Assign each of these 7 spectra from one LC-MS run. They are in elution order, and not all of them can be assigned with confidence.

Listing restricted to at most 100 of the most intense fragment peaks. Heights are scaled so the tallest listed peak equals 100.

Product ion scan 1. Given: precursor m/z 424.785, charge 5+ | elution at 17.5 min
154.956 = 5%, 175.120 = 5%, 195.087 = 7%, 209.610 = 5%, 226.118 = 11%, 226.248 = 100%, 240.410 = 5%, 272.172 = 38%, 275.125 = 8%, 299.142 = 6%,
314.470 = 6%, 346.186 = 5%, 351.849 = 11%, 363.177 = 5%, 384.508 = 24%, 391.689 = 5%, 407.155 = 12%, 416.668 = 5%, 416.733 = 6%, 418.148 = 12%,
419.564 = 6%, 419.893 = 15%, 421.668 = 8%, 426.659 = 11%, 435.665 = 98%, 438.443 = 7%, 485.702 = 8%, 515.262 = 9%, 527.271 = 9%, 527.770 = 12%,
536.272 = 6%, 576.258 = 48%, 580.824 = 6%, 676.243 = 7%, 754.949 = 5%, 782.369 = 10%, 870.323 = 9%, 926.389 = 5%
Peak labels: [(175.120, "y1 +R"), (272.172, "y2 +P"), (576.258, "y9^2+"), (384.508, "y9^3+"), (195.087, "b2 +GH"), (407.155, "b8^2+"), (870.323, "b9 +G"), (435.665, "b9^2+"), (346.186, "y6-98^2+"), (527.271, "y9-98^2+"), (426.659, "b9-18^2+"), (226.118, "PQ internal"), (275.125, "HH internal"), (363.177, "PQH internal"), (527.770, "y9-98^2+ isotope")]
Peptide call: GHHHDGGDGVPQHHVNS[Phospho]PR - 90%
Modifications: phosphorylation on S17
Calculated monoisotopic mass: 2118.8882 Da
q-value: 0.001

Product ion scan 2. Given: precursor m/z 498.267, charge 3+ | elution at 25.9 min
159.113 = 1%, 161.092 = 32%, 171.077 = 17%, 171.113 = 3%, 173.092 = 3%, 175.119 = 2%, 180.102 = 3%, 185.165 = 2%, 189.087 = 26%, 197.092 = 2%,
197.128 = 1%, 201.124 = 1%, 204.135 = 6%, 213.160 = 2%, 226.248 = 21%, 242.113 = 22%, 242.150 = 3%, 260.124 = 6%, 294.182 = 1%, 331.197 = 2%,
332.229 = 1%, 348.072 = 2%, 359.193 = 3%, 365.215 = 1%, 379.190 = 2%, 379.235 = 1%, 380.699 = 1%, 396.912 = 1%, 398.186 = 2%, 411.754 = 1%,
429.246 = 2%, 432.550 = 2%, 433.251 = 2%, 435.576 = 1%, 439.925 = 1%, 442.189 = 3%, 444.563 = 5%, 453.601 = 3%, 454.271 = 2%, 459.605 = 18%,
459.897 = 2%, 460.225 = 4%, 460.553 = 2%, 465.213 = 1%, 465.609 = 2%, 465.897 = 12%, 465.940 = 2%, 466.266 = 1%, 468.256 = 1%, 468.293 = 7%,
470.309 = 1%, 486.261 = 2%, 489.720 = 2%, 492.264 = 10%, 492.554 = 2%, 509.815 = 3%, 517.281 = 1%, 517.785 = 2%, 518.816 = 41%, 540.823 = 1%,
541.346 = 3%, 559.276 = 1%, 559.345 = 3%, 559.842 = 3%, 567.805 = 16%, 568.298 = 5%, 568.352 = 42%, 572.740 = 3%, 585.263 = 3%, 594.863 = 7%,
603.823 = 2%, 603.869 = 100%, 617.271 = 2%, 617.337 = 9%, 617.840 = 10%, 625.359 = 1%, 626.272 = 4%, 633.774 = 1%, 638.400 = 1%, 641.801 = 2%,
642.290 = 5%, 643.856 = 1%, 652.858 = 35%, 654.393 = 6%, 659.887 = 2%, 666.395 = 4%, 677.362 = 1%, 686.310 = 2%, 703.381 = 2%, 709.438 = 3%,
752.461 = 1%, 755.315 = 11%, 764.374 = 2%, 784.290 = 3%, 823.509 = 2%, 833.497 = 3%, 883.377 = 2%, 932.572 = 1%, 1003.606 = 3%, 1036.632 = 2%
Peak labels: [(204.135, "y2 +GK"), (332.229, "y3 +K"), (764.374, "y7"), (517.281, "y9^2+ +LR"), (567.805, "y10^2+ +T"), (617.337, "y11^2+ +V"), (652.858, "y12^2+ +A"), (435.576, "y12^3+"), (703.381, "y13^2+ +T"), (189.087, "b2 +ST"), (260.124, "b3 +A"), (359.193, "b4 +V"), (365.215, "b7^2+ +TLR"), (666.395, "y7-98"), (411.754, "y8-98^2+"), (468.293, "y9-98^2+"), (1036.632, "y10-98"), (518.816, "y10-98^2+"), (568.352, "y11-98^2+"), (603.869, "y12-98^2+"), (643.856, "y12-18^2+"), (654.393, "y13-98^2+"), (171.077, "b2-18"), (242.113, "b3-18"), (161.092, "a2"), (331.197, "a4"), (465.609, "p-98^3+"), (492.264, "p-18^3+"), (171.113, "AV internal"), (173.092, "TA internal"), (201.124, "VT internal"), (470.309, "VTLR internal"), (465.940, "p-98^3+ isotope"), (617.840, "y11^2+ isotope")]
Peptide call: STAVTLRPAPS[Phospho]KGK - 99%
Modifications: phosphorylation on S11
Calculated monoisotopic mass: 1491.7810 Da
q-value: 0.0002

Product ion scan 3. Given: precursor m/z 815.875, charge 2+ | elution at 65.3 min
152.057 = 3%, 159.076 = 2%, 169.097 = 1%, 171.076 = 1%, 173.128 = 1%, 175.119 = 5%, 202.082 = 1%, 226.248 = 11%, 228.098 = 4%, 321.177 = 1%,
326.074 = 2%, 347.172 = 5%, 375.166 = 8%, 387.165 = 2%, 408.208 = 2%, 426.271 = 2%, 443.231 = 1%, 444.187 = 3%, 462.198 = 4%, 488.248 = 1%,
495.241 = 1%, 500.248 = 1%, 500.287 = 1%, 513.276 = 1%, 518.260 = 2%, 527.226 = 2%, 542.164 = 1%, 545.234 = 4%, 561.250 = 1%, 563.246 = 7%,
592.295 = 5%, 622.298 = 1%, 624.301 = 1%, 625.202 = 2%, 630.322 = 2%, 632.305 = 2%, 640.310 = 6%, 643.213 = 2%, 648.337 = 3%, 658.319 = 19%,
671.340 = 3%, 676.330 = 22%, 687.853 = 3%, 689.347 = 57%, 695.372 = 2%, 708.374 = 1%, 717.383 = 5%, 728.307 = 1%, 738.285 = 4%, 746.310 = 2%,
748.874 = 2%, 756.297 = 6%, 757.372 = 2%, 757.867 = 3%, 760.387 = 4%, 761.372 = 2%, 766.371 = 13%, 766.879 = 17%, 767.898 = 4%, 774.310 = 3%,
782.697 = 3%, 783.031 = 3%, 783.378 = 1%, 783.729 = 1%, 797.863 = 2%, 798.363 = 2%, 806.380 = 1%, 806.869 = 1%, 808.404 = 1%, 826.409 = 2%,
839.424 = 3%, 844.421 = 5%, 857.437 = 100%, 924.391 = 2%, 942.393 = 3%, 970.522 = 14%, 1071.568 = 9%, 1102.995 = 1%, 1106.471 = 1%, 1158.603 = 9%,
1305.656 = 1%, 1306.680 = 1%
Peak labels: [(321.177, "y3 +SSK"), (408.208, "y4 +S"), (495.241, "y5 +S"), (592.295, "y6 +P"), (689.347, "y7 +P"), (760.387, "y8 +A"), (857.437, "y9 +P"), (970.522, "y10 +L"), (1071.568, "y11 +T"), (1158.603, "y12 +S"), (159.076, "b2 +TG"), (326.074, "b3 +S[Phospho]"), (774.310, "b7"), (942.393, "b9 +PA"), (671.340, "y7-18"), (839.424, "y9-18"), (687.853, "y14-98^2+"), (228.098, "b3-98"), (375.166, "b4-98"), (462.198, "b5-98"), (542.164, "b5-18"), (563.246, "b6-98"), (643.213, "b6-18"), (676.330, "b7-98"), (756.297, "b7-18"), (844.421, "b9-98"), (924.391, "b9-18"), (746.310, "a7"), (766.879, "p-98^2+"), (806.869, "p-18^2+"), (169.097, "PA internal")]
Peptide call: TGS[Phospho]FSTLPAPPSSSSK - 98%
Modifications: phosphorylation on S3
Calculated monoisotopic mass: 1629.7287 Da
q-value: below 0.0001

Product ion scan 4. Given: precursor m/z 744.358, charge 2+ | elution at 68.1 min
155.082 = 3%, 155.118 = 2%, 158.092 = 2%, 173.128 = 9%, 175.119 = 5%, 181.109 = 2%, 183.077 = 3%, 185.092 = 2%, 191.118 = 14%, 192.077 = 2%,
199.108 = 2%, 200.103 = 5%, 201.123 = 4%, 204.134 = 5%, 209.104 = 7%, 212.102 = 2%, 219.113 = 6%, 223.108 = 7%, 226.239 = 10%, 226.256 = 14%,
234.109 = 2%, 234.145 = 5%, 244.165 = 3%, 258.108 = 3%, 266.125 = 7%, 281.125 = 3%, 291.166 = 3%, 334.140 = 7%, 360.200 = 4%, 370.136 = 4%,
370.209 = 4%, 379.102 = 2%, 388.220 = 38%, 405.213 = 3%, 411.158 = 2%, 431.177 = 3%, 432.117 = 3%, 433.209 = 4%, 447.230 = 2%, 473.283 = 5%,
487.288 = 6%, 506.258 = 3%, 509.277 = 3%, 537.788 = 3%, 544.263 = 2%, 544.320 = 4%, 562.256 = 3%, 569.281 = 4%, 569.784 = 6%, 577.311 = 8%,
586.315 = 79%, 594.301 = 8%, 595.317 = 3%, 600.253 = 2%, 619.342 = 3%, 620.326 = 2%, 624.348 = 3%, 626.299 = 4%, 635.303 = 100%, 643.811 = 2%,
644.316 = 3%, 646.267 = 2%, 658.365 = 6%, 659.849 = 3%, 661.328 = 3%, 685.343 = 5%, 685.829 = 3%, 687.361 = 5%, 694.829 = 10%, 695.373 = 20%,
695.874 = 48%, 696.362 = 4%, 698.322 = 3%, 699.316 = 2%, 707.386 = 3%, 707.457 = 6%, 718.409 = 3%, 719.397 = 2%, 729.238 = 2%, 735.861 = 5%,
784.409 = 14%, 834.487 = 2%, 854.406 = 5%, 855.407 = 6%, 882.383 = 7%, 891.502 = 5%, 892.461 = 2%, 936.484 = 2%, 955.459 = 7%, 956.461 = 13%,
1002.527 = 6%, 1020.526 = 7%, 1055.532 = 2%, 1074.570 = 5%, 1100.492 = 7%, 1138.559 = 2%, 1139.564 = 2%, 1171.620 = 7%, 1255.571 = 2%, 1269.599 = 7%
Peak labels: [(204.134, "y2 +GK"), (291.166, "y3 +S"), (388.220, "y4 +P"), (487.288, "y5 +V"), (624.348, "y6 +H"), (834.487, "y8 +PI"), (891.502, "y9 +G"), (1269.599, "y13"), (635.303, "y13^2+"), (219.113, "b2 +AF"), (1100.492, "b11"), (370.209, "y4-18"), (509.277, "y11-98^2+"), (1074.570, "y12-98"), (537.788, "y12-98^2+"), (1171.620, "y13-98"), (586.315, "y13-98^2+"), (626.299, "y13-18^2+"), (659.849, "y14-98^2+"), (191.118, "a2"), (695.373, "p-98^2+"), (155.082, "PG internal"), (185.092, "PS internal"), (212.102, "PGG internal"), (379.102, "PGGS[Phospho] internal")]
Peptide call: AFPGGS[Phospho]GPIHVPSGK - 99%
Modifications: phosphorylation on S6
Calculated monoisotopic mass: 1486.6970 Da
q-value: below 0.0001

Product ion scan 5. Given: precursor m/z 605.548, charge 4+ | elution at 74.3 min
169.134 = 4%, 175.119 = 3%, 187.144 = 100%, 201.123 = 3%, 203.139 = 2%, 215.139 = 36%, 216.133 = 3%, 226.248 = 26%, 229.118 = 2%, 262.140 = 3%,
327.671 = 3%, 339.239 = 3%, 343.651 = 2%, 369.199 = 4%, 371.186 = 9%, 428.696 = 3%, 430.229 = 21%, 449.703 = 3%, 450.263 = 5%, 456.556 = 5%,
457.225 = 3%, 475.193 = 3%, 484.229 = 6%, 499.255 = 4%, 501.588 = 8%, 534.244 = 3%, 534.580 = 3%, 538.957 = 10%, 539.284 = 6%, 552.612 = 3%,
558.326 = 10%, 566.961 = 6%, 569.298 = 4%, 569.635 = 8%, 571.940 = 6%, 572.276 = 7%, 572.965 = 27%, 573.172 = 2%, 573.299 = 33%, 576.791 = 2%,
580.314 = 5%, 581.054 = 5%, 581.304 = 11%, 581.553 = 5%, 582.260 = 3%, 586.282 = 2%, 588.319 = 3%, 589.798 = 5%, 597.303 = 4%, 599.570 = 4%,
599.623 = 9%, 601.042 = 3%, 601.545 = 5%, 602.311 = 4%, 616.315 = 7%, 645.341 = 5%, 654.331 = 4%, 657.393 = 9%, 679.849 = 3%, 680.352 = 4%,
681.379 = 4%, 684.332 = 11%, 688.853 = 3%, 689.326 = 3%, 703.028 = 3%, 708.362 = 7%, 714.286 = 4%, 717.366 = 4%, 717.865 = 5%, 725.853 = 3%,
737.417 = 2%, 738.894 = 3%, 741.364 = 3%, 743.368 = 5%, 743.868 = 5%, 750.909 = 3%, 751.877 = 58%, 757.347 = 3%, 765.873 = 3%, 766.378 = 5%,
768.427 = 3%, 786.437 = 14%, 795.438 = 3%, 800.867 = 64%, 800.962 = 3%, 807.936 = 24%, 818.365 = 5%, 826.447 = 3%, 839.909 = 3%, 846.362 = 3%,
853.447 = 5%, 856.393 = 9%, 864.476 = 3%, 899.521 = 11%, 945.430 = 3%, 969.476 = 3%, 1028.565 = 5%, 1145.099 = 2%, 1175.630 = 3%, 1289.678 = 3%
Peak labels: [(175.119, "y1 +R"), (369.199, "y3 +HG"), (484.229, "y4 +D"), (654.331, "y6 +GL"), (327.671, "y6^2+"), (741.364, "y7 +S"), (371.186, "y7^2+"), (856.393, "y8 +D"), (428.696, "y8^2+"), (969.476, "y9 +I"), (684.332, "y13^2+"), (456.556, "y13^3+"), (499.255, "y14^3+ +K"), (853.447, "y16^2+ +PI"), (569.298, "y16^3+"), (216.133, "b2 +SK"), (714.286, "b6"), (725.853, "b13^2+"), (839.909, "b15^2+ +ID"), (616.315, "b6-98"), (826.447, "b8-98"), (581.054, "p-98^4+"), (601.042, "p-18^4+"), (581.304, "p-98^4+ isotope"), (581.553, "p-98^4+ 2nd isotope")]
Peptide call: SKS[Phospho]M[Oxidation]AIPIKPDSVIDSGLDHGR - 55%; alternatively S[Phospho]KSM[Oxidation]AIPIKPDSVIDSGLDHGR - 30%
The site of the modification is ambiguous.

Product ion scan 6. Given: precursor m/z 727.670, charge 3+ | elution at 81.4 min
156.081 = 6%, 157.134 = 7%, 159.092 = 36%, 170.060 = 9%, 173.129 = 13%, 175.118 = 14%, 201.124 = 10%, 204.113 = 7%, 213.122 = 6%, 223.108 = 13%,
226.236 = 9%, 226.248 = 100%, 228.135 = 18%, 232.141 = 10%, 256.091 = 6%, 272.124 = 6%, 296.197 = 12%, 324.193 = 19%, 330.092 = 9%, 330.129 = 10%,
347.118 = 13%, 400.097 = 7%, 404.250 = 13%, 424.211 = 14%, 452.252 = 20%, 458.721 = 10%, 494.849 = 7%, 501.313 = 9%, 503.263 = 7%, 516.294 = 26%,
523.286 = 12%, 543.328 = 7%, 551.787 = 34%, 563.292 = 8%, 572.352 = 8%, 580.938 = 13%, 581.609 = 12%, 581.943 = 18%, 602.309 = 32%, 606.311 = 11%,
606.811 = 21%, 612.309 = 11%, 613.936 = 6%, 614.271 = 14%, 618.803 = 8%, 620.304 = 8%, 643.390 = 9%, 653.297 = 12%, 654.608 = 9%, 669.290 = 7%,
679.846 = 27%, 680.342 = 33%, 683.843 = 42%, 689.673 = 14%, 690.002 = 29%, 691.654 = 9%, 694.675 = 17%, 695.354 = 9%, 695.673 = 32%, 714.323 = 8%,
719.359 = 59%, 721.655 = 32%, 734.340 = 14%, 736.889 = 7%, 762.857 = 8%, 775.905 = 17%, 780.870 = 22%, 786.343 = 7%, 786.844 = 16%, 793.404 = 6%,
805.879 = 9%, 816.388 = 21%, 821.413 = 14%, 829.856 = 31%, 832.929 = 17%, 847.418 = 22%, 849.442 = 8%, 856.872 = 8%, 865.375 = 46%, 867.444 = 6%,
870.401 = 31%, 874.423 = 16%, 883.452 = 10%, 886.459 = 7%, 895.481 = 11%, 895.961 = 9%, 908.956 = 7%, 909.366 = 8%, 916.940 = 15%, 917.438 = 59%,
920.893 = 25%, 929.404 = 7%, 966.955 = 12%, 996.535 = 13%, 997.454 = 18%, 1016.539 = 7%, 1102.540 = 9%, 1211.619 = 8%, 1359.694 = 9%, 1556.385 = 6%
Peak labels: [(404.250, "y4"), (847.418, "y9"), (424.211, "y9^2+"), (669.290, "y13^2+"), (786.343, "y15^2+ +SF"), (829.856, "y16^2+ +S"), (865.375, "y17^2+ +A"), (929.404, "y18^2+ +Q"), (324.193, "b3 +[Gln->pyro-Glu]-QLV"), (452.252, "b4 +Q"), (523.286, "b5 +A"), (458.721, "y10-98^2+"), (1102.540, "y12-98"), (620.304, "y13-98^2+"), (780.870, "y16-98^2+"), (816.388, "y17-98^2+"), (920.893, "y18-17^2+"), (618.803, "b12-98^2+"), (296.197, "a3"), (272.124, "PSS internal"), (347.118, "SSGD internal")]
Peptide call: [Gln->pyro-Glu]-QLVQASSFHSVS[Phospho]PSSGDTGVK - 85%; alternatively something else - 15%
Modifications: cyclisation to pyroglutamate on the N-terminus and phosphorylation on S12
Calculated monoisotopic mass: 2179.9787 Da

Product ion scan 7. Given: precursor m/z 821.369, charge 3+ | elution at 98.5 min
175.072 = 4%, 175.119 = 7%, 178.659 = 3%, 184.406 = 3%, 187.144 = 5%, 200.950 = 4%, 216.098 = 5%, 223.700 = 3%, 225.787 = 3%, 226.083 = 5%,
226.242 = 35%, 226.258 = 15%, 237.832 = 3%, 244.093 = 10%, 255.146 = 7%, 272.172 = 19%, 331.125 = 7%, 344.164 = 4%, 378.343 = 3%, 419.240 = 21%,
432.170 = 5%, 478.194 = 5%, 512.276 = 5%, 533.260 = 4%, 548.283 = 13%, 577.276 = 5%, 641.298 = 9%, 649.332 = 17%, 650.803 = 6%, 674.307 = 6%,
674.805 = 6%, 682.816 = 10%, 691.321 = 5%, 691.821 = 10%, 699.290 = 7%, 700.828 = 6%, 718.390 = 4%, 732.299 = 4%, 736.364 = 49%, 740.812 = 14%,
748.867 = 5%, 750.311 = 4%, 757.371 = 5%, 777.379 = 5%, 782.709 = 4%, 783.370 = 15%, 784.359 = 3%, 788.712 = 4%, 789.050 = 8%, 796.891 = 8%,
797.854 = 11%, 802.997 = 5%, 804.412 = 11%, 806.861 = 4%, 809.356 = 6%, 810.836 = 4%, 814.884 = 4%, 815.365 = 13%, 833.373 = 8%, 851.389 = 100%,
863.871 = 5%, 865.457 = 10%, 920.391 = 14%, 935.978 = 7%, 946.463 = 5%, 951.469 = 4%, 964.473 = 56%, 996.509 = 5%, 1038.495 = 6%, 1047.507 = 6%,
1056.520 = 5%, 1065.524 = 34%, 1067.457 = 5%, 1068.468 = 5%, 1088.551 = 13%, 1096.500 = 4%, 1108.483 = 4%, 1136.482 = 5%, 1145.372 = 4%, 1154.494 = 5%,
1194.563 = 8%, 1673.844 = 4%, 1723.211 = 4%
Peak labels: [(175.119, "y1 +R"), (272.172, "y2 +P"), (419.240, "y3 +F"), (548.283, "y4 +E"), (649.332, "y5 +T"), (736.364, "y6 +S"), (851.389, "y7 +D"), (964.473, "y8 +L"), (1065.524, "y9 +T"), (533.260, "y9^2+"), (1194.563, "y10 +E"), (175.072, "b2 +SS"), (920.391, "b9"), (1067.457, "b10 +F"), (1154.494, "b11 +S"), (699.290, "b13^2+ +NE"), (863.871, "b16^2+ +TLD"), (255.146, "y2-17"), (833.373, "y7-18"), (946.463, "y8-18"), (1047.507, "y9-18"), (244.093, "b3-98"), (1056.520, "b11-98"), (1136.482, "b11-18"), (700.828, "b14-98^2+"), (740.812, "b14-18^2+"), (757.371, "b15-98^2+"), (814.884, "b16-98^2+"), (788.712, "p-98^3+"), (815.365, "p-18^3+"), (216.098, "GGT internal"), (331.125, "SNE internal"), (432.170, "SNET internal"), (478.194, "FSNE internal"), (789.050, "p-98^3+ isotope"), (1068.468, "b10 isotope")]
Peptide call: SSS[Phospho]GGTHLLFSNETLDSTEFPR - 55%; alternatively SSSGGT[Phospho]HLLFSNETLDSTEFPR - 25%; alternatively SS[Phospho]SGGTHLLFSNETLDSTEFPR - 10%; alternatively S[Phospho]SSGGTHLLFSNETLDSTEFPR - 5%
The site of the modification is ambiguous.

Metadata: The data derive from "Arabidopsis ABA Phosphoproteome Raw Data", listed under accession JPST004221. The sample was sourced from Arabidopsis thaliana. Sample conditions: strain: Col-0; genotype: wild type; material: shoot; treatment: abscisic acid (ABA); dose: 50 µM; time: 90 min; extract: phosphopeptide enrichment (HAMMOC). The proteins had been digested by trypsin. Precursors were fragmented using HCD; instrument: Q Exactive.